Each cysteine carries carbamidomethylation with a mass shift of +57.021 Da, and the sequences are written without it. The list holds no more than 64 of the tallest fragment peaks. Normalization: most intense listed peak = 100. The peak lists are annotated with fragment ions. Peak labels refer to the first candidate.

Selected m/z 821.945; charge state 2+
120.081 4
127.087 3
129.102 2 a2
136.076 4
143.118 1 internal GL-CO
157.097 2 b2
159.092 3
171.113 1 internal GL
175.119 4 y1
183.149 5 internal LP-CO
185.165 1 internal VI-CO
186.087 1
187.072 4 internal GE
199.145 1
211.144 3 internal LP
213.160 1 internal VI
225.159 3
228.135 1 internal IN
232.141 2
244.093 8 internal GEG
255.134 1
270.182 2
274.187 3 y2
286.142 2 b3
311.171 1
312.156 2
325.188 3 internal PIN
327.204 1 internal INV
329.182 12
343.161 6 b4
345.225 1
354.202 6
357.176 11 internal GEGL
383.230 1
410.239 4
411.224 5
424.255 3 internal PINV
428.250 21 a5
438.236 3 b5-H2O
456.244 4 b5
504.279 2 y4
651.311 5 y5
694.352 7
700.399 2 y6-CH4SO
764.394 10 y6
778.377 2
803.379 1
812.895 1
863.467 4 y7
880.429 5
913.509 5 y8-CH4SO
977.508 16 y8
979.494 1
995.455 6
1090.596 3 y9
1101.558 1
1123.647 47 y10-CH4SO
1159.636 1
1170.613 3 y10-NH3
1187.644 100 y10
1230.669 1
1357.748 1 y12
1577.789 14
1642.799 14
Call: VGEGLPINVIM(ox)TEVR
Estimated confidence: 99%
PTMs: oxidation on M11 | Calculated monoisotopic mass: 1641.8760 Da | Matched intensity: 72% | Bond coverage: 12 of 14 | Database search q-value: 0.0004 | Measured neutral mass: 1641.875 Da | Order taken from the database: V1-G2, T12-E13

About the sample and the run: Sample source (organism): Pseudomonas aeruginosa BWHPSA046. Recorded for this sample: strain: PAO1; material: total cell lysate; extract: streptavidin enrichment of desthiobiotin-clicked proteins. The protease here was trypsin. The peptides were measured on Q Exactive Plus. These are deconvoluted peaks, so an ion of higher charge, the precursor included, can appear at its 1+ m/z.